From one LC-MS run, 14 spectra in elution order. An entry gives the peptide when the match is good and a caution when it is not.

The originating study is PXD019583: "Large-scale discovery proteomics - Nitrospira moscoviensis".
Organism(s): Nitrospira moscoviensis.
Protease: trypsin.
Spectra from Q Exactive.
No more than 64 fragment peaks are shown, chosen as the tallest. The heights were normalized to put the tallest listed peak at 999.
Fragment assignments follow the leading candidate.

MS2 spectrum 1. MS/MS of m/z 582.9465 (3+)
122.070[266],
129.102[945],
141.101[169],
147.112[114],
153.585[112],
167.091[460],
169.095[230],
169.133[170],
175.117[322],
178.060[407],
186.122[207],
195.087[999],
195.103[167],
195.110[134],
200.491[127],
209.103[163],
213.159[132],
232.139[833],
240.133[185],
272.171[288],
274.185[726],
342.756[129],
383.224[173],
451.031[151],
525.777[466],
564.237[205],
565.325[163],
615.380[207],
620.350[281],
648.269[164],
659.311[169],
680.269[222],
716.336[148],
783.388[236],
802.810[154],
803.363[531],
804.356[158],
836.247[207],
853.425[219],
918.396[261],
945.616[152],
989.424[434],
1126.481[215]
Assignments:
- 175.12: y1
- 232.14: y2
- 659.31: y6
- 716.34: y7
- 803.36: y8
- 918.40: y9
- 989.42: y10
- 1126.48: y11
- 195.09: b2
- 620.35: b6
- 167.09: a2
Top candidate: GHNVLVHADSGPTNDGR selected as M+1 (prob. 0.99)

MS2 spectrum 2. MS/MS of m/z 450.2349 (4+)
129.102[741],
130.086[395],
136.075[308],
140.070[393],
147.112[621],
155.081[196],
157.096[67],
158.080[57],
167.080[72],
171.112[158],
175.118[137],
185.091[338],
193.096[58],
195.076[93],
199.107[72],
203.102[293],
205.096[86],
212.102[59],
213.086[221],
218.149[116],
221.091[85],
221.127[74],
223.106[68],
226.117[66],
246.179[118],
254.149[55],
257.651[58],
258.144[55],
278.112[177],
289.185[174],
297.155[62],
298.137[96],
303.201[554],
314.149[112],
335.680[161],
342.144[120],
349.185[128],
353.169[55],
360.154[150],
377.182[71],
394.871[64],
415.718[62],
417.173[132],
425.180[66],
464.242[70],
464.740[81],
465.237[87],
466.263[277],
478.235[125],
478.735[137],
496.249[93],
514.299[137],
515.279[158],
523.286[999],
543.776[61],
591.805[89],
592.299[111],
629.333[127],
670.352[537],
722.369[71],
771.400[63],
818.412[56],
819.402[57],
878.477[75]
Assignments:
- 147.11: y1
- 218.15: y2
- 289.19: y3
- 514.30: y5
- 257.65: y5++
- 722.37: y13++
- 199.11: b2
- 129.10: y1-H2O
- 130.09: y1-NH3
- 171.11: a2
Top candidate: TPGVGEHQLHIN[Deamidated]PQAAK (prob. 0.40); or TPGVGEHQ[Deamidated]LHINPQAAK (prob. 0.35); or TPGVGEHQLHINPQ[Deamidated]AAK (prob. 0.10)

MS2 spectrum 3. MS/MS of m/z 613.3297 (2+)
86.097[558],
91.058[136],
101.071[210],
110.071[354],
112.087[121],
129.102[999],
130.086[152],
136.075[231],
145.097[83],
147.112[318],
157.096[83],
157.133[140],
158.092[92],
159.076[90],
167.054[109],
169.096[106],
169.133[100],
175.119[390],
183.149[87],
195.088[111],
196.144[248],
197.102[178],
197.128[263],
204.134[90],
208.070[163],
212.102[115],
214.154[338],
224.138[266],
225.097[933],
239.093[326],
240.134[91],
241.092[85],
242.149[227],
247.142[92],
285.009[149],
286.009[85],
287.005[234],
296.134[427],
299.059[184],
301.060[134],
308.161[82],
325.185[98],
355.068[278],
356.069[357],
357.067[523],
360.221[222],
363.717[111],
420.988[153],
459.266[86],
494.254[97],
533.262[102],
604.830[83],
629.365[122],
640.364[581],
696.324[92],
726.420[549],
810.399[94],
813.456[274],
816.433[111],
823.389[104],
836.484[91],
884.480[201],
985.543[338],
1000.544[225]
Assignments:
- 147.11: y1
- 360.22: y4
- 225.10: b2
- 296.13: b3
- 129.10: y1-H2O
- 130.09: y1-NH3
- 197.10: a2
- 86.10: immonium L/I
- 110.07: immonium H
Top candidate: SHALLEVDGGVK selected as M+1 (prob. 0.65)

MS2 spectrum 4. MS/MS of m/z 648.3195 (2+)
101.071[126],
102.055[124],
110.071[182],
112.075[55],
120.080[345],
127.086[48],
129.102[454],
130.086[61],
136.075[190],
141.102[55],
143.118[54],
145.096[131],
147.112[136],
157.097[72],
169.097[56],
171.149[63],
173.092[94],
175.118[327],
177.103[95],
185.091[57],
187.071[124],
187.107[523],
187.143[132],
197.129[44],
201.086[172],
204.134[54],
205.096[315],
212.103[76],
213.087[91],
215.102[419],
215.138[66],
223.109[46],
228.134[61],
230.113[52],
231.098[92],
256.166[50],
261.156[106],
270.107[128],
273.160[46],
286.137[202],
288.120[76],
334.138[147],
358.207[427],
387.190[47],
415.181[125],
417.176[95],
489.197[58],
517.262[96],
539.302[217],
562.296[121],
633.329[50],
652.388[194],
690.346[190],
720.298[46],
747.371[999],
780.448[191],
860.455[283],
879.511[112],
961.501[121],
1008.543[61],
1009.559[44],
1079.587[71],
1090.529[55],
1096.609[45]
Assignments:
- 175.12: y1
- 562.30: y5
- 633.33: y6
- 690.35: y7
- 747.37: y8
- 860.46: y9
- 961.50: y10
- 205.10: b2
- 334.14: b3
- 417.18: b4-H2O
- 177.10: a2
- 212.10: int. ASA-H2O
- 228.13: int. LGG
- 230.11: int. ASA
- 270.11: int. GET-H2O
- 288.12: int. GET
- 101.07: immonium Q
- 102.06: immonium E
- 120.08: immonium F
Top candidate: FGETLGGASAQTR selected as M+1 (prob. 0.99)

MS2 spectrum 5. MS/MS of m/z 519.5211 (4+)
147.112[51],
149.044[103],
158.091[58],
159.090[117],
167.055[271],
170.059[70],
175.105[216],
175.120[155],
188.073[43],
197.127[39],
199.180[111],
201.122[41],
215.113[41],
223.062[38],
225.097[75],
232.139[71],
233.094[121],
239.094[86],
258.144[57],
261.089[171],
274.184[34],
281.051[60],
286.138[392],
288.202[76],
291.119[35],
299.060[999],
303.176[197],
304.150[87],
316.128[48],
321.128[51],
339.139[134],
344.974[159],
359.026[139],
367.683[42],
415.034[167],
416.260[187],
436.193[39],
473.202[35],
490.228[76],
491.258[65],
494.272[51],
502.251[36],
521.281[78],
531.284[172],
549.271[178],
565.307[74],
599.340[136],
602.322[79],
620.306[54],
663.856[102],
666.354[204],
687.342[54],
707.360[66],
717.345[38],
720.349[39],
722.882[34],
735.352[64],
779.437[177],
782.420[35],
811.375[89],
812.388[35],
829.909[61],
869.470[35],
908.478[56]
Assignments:
- 175.12: y1
- 232.14: y2
- 303.18: y3
- 416.26: y4
- 531.28: y5
- 602.32: y6
- 869.47: y9
- 599.34: y12++
- 663.86: y13++
- 491.26: b5
- 620.31: b6
- 687.34: b13++
- 829.91: b16++
- 158.09: y1-NH3
- 215.11: y2-NH3
- 286.14: int. VAD
Top candidate: KTGGFEQETARPAVADLAGR selected as M+1 (prob. 0.99)

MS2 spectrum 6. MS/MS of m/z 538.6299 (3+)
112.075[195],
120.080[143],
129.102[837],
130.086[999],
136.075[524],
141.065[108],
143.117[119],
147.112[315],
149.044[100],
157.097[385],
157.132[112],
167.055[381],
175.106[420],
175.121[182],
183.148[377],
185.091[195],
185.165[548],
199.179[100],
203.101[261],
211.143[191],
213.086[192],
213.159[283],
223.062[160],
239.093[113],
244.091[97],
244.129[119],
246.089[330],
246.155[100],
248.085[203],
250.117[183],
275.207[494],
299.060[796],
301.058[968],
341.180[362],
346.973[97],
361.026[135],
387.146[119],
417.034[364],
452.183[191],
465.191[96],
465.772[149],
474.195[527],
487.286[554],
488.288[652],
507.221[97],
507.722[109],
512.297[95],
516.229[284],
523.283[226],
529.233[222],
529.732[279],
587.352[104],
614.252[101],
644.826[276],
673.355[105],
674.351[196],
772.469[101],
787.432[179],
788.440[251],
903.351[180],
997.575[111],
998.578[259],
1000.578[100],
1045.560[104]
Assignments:
- 175.12: y1
- 246.16: y2
- 587.35: y5
- 772.47: y7
- 465.77: y9++
- 1045.56: y10
- 523.28: y10++
- 644.83: y13++
- 213.16: b2
- 185.17: a2
Top candidate: VLIGGEN[Deamidated]GTGKELVAR (prob. 0.85)

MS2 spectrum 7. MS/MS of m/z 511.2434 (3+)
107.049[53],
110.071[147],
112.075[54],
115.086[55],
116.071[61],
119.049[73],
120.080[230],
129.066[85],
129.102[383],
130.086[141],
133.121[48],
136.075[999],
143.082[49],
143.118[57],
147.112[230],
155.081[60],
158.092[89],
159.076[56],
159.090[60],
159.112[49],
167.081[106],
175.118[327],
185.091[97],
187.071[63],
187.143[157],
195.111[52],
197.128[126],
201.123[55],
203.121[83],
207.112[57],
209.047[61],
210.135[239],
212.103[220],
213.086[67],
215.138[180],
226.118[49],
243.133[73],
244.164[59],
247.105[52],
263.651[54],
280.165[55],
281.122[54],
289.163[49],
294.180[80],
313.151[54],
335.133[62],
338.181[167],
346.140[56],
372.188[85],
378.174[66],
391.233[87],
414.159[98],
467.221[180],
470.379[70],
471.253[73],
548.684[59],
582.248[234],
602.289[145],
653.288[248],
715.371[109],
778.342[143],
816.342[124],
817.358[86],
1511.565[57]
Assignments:
- 175.12: y1
- 338.18: y2
- 467.22: y3
- 582.25: y4
- 653.29: y5
- 816.34: y6
- 129.07: b2
- 372.19: b4
- 471.25: b5
- 602.29: b6
- 715.37: b7
- 158.09: y1-NH3
- 120.08: b3-H2O++
- 159.08: int. AD-CO
- 187.07: int. AD
- 346.14: int. DVM
- 136.08: immonium Y
Top candidate: AGKDVMLYADEYR selected as M+1 (prob. 0.99)

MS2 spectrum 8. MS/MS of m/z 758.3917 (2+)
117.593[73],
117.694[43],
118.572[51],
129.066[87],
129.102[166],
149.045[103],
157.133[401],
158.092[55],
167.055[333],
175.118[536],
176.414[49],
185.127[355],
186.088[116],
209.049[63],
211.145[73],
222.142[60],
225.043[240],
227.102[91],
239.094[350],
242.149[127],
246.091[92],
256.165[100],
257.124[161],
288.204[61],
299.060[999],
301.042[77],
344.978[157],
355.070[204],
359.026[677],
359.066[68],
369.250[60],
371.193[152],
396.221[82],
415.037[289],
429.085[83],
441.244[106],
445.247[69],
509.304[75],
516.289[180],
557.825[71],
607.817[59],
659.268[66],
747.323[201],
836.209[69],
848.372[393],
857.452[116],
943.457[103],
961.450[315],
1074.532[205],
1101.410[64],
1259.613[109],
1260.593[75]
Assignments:
- 175.12: y1
- 747.32: y6
- 848.37: y7
- 961.45: y8
- 1074.53: y9
- 1259.61: y11
- 185.13: b2
- 256.17: b3
- 441.24: b5
- 158.09: y1-NH3
- 659.27: y5-NH3
- 157.13: a2
- 242.15: int. LAG
- 257.12: int. AGQ
Top candidate: ALAGQLLTAQEEDR selected as M+1 (prob. 0.99)

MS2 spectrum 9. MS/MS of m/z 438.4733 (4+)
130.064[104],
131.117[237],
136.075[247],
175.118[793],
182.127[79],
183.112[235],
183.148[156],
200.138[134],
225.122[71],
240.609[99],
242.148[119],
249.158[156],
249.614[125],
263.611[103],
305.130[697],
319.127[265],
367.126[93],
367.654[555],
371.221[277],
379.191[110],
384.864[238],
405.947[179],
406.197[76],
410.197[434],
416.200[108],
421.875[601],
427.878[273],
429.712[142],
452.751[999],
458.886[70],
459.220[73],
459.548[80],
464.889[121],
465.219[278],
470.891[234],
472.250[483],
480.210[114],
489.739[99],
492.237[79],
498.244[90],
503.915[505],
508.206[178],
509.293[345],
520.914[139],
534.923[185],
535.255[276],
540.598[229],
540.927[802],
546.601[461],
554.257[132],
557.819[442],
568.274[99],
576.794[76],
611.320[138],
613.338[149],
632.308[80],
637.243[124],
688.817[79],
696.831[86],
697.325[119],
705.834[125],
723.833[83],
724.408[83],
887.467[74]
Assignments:
- 175.12: y1
- 472.25: y4
- 371.22: y6++
- 452.75: y7++
- 509.29: y8++
- 557.82: y9++
- 705.83: y11++
- 470.89: y11+++
- 503.92: y12+++
- 546.60: y13+++
- 242.15: b2
- 508.21: b4
- 637.24: b5
- 611.32: y5-NH3
- 724.41: y6-NH3
- 887.47: y7-NH3
- 613.34: y10-H2O++
- 696.83: y11-H2O++
- 697.33: y11-NH3++
- 225.12: b2-NH3
- 480.21: a4
- 136.08: immonium Y
Top candidate: IQVEEPIYIRPAER, carrying a calcium ion in place of two protons (+37.947 Da) at an undetermined site (prob. 0.90)

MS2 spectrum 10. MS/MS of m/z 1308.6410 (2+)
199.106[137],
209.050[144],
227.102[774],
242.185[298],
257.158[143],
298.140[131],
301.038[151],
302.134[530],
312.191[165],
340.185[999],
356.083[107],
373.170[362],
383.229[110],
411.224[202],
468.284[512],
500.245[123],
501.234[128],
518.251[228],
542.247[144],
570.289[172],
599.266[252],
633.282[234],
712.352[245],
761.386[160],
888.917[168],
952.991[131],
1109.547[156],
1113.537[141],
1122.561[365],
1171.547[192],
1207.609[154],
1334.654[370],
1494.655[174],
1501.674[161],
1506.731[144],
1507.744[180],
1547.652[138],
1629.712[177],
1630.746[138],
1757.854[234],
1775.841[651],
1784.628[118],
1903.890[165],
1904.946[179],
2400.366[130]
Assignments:
- 518.25: y4
- 633.28: y5
- 761.39: y6
- 1122.56: y9
- 1334.65: y11
- 1506.73: y13
- 1775.84: y16
- 302.13: b3
- 373.17: b4
- 599.27: b6
- 712.35: b7
- 1109.55: b11
- 1113.54: b21++
- 257.16: y2-H2O
- 500.25: y4-H2O
- 501.23: y4-NH3
- 1757.85: y16-H2O
- 199.11: int. PE-CO
- 227.10: int. PE
- 242.19: int. IK
- 298.14: int. APE
- 340.19: int. PEI
- 411.22: int. APEI
- 468.28: int. PEIK
- 1507.74: y13 iso1
Top candidate: SDVAPEIKPGDTAPDFTLKDQDQK selected as M+1 (prob. 0.99)

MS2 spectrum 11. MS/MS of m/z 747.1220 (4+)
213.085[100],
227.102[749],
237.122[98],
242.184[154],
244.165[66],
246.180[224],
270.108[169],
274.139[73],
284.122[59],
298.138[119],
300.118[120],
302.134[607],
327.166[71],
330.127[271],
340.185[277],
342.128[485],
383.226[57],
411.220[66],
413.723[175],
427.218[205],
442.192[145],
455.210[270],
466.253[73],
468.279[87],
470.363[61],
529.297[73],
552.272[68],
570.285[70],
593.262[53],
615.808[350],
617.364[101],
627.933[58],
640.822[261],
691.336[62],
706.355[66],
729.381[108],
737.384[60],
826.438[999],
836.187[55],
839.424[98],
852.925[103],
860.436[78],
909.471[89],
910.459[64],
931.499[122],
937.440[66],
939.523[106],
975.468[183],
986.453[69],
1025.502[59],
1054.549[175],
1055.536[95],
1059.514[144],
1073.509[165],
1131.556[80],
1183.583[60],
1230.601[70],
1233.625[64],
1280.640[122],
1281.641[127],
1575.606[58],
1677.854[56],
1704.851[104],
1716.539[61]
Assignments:
- 246.18: y2
- 617.36: y5
- 860.44: y7
- 975.47: y8
- 1131.56: y9
- 1704.85: y14
- 852.93: y14++
- 1073.51: y19++
- 839.42: y22+++
- 302.13: b3
- 1281.64: b13
- 284.12: b3-H2O
- 274.14: a3
- 270.11: int. PGD
- 298.14: int. APE
- 340.19: int. PEI
- 411.22: int. APEI
- 442.19: int. PGDTA
- 468.28: int. PEIK
Top candidate: SDVAPEIKPGDTAPDFTLK[Formyl]DQDQKDVK (prob. 0.35)

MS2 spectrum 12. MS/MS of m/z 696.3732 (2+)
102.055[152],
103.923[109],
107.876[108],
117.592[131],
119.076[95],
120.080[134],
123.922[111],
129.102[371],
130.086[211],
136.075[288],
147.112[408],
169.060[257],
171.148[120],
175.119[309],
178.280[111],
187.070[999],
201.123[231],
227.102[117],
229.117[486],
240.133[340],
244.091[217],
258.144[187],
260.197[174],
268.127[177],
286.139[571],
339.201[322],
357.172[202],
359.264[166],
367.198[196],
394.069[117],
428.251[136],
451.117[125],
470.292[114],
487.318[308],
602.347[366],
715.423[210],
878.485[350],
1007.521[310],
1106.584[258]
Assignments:
- 147.11: y1
- 260.20: y2
- 359.26: y3
- 487.32: y4
- 602.35: y5
- 715.42: y6
- 878.49: y7
- 187.07: b2
- 286.14: b3
- 129.10: y1-H2O
- 130.09: y1-NH3
- 470.29: y4-NH3
- 169.06: b2-H2O
- 268.13: b3-H2O
- 367.20: b4-H2O
- 102.06: a1
- 258.14: a3
- 201.12: int. VE-CO
- 229.12: int. VE
- 244.09: int. N[Deamidated]Q
- 357.17: int. LN[Deamidated]Q
- 136.08: immonium Y
Top candidate: EGVVEYLN[Deamidated]QVLK (prob. 0.98)

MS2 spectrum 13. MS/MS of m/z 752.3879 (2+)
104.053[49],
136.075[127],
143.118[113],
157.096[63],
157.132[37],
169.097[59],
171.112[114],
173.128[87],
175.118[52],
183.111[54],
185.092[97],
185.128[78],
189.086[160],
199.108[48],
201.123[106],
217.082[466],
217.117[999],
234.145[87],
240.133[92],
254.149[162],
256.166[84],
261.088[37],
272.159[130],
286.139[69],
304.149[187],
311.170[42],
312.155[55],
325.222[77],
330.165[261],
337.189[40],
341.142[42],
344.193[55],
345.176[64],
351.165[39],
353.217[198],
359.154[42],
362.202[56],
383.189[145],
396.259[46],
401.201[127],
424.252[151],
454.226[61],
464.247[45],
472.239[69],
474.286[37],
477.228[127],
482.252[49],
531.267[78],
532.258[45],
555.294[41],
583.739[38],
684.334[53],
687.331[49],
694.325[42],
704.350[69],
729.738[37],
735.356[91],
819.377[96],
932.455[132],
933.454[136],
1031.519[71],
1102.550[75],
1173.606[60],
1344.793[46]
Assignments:
- 234.15: y2
- 362.20: y3
- 477.23: y4
- 704.35: y6
- 819.38: y7
- 932.46: y8
- 1031.52: y9
- 1173.61: y11
- 217.08: b2
- 330.17: b3
- 401.20: b4
- 472.24: b5
- 217.12: y2-NH3
- 344.19: y3-H2O
- 345.18: y3-NH3
- 687.33: y6-NH3
- 312.16: b3-H2O
- 383.19: b4-H2O
- 454.23: b5-H2O
- 189.09: a2
- 143.12: int. AV-CO
- 157.13: int. LA-CO
- 171.11: int. AV
- 185.13: int. LA
- 256.17: int. LAA
- 933.45: y8 iso1
Top candidate: SELAAVLDQVDQSK selected as M+1 (prob. 0.99)

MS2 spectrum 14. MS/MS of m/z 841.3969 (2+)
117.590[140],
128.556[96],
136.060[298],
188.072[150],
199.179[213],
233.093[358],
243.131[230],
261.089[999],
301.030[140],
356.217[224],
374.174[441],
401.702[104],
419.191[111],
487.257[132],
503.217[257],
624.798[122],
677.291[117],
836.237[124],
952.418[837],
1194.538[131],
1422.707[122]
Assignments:
- 952.42: y8
- 1194.54: y10
- 261.09: b2
- 374.17: b3
- 487.26: b4
- 419.19: y7-H2O++
- 233.09: a2
- 243.13: int. EI
- 356.22: int. EII
Top candidate: MEIIEIPGYTEEEK selected as M+1 (prob. 0.70)